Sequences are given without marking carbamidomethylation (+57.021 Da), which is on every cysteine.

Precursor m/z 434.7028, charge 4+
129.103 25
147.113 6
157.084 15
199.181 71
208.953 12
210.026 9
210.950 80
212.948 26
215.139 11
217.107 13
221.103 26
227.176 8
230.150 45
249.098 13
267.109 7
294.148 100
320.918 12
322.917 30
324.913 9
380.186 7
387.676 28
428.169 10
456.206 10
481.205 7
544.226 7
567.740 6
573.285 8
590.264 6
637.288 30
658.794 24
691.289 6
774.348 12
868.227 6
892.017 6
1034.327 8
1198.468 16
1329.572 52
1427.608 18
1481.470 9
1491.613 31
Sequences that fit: {"IIEHM[+15.9949]NAHHVEDM[+15.9949]K": 0.90}
Theoretical neutral mass: 1734.7818 Da; Precursor error: +0.2 ppm; Matched intensity: 45%; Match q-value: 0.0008; Protein match: Heme oxygenase HugZ (hugZ, O25087); Position in protein: 5-18; Organism: Helicobacter pylori; Neutral mass: 1734.782 Da; Residues the ladder does not order: E3-A7, V10-D12
Assigned peaks: 129.103 = y1-H2O; 147.113 = y1; 199.181 = a2; 227.176 = b2; 230.150 = y2-CH4SO; 294.148 = y2; 387.676 = y6^2+; 456.206 = y7^2+; 481.205 = internal-HVED; 637.288 = y5; 774.348 = y6; 1491.613 = y12-H2O

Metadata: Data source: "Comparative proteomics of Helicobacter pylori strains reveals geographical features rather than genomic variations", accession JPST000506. Experimental condition: organism: Helicobacter pylori. The digestion used trypsin.